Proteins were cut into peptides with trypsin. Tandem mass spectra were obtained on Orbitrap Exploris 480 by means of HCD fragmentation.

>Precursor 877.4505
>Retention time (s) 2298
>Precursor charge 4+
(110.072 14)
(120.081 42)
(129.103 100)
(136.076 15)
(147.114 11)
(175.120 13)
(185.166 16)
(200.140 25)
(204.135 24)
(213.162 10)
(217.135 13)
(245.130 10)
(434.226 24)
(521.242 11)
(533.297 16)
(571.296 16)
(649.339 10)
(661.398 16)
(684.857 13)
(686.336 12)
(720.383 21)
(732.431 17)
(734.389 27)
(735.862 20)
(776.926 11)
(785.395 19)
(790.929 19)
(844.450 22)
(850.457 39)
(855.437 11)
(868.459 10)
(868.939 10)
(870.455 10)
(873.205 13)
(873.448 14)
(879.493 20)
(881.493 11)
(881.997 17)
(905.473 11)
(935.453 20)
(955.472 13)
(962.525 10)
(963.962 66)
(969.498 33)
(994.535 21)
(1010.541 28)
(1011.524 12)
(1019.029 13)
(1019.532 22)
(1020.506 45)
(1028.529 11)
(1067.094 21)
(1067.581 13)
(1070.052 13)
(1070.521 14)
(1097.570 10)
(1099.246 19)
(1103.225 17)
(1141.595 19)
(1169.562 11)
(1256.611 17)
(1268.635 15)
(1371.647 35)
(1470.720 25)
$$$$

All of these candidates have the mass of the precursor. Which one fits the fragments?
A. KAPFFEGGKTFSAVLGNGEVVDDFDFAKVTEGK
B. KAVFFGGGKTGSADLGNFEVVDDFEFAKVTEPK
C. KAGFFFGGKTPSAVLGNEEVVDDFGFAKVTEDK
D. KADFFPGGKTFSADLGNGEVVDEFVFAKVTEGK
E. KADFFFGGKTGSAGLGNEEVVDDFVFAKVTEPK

Option A.

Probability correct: 0.99
Fragment annotation: 147.11 (y1); 204.14 (y2); 434.23 (y4); 533.30 (y5); 661.40 (y6); 732.43 (y7); 879.49 (y8); 994.54 (y9); 1141.60 (y10); 571.30 (y10(2+)); 1256.61 (y11); 1371.65 (y12); 686.34 (y12(2+)); 1470.72 (y13); 735.86 (y13(2+)); 785.40 (y14(2+)); 935.45 (y17(2+)); 963.96 (y18(2+)); 1020.51 (y19(2+)); 1070.05 (y20(2+)); 1103.23 (y31(3+)); 200.14 (b2); 720.38 (b6); 962.53 (b9); 649.34 (b12(2+)); 684.86 (b13(2+)); 734.39 (b14(2+)); 790.93 (b15(2+)); 969.50 (b19(2+)); 1019.03 (b20(2+)); 129.10 (y1-H2O); 873.21 (p-NH3(4+)); 185.17 (internal VL-CO); 213.16 (internal VL); 217.14 (internal PF-CO); 245.13 (internal PF); 521.24 (internal PFFE); 120.08 (F immonium); 1019.53 (b20(2+) M+1)